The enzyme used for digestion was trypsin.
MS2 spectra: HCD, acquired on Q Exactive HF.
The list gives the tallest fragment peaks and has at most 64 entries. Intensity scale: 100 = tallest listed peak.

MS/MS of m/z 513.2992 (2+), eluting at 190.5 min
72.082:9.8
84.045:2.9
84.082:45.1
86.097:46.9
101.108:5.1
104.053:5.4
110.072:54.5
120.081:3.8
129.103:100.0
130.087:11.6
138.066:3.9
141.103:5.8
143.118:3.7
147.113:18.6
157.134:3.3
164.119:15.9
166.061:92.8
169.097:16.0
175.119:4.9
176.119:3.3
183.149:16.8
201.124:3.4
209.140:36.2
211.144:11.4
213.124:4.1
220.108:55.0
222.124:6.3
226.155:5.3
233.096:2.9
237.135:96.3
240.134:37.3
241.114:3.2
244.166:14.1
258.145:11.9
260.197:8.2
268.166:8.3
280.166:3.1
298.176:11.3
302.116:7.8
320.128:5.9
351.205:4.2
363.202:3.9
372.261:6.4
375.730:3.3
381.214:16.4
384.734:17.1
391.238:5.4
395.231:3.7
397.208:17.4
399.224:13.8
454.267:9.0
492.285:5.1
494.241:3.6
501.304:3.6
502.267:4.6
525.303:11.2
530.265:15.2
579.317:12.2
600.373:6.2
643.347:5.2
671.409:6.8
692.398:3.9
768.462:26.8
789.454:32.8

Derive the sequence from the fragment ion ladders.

Since the precursor at m/z 513.2992 has charge 2+, its neutral mass is 1024.584 Da.

y-ion series, C-terminus onward, starting at 19.018 (water plus a proton):
y1 147.113: +128.095 = K
y2 244.166: +97.053 = P
y3 372.261: +128.095 = K
y4 501.304: +129.043 = E
y5 600.373: +99.069 = V
y6 671.409: +71.036 = A
y7 768.462: +97.053 = P
Gap between the last y ion and the whole peptide (MH+): 257.13 = a gap that may be A + W, or E + K, or R + T (this step gives no order)

Here is the b series, read from the N-terminus and starting from a proton (1.007):
b2 258.145: +257.138 = a gap that may be E + K, or R + T (this step gives no order)
b? 525.303: +267.158 = residues not identified by this step

So far the sequence reads <gap 257.138>PAVEKPK, with masses in place of the unread parts.

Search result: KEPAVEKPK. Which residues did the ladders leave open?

257.138 = KE (calculated 257.138)
Its calculated mass is 1024.592 Da, and the precursor gives 1024.584.

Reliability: 99%
Interpreted peaks:
72.082  Imm-V
84.045  Imm-E-H2O
84.082  Imm-K-NH3
101.108  a1
129.103  y1-H2O
130.087  y1-NH3
147.113  y1
226.155  y2-H2O
240.134  b2-H2O
244.166  y2
258.145  b2
372.261  y3
375.730  y7-H2O++
384.734  y7++
501.304  y4
525.303  b5
600.373  y5
671.409  y6
768.462  y7